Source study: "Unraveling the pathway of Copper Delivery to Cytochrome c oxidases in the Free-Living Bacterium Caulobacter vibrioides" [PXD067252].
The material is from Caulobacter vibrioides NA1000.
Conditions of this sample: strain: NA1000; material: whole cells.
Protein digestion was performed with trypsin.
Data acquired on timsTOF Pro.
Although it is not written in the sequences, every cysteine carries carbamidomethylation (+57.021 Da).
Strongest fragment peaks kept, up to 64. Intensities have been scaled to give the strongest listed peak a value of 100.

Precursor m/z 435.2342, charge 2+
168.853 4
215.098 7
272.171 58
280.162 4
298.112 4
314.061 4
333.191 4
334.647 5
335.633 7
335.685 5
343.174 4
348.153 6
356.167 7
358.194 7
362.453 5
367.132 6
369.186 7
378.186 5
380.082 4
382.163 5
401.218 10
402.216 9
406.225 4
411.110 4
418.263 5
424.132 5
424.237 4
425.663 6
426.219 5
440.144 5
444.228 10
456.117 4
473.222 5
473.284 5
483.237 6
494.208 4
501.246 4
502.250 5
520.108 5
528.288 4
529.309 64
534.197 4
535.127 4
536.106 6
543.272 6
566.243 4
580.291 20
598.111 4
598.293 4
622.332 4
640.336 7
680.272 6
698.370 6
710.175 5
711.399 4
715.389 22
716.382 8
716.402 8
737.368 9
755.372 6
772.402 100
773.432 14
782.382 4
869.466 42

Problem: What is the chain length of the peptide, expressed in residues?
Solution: The peptide is 7 residues long.

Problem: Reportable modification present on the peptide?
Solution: None.

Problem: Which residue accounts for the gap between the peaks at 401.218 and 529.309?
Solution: Gap: 128.091 | Match: lysine (K) | Residue mass: 128.095

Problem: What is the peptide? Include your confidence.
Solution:
* PGWKEPR, probability 98%

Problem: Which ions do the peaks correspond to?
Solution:
272.171,y2
358.194,y5^2+
401.218,y3
501.246,internal GWKE
529.309,y4
580.291,b5-H2O
598.293,b5
698.370,y5-NH3
715.389,y5
755.372,y6-NH3
772.402,y6
869.466,prec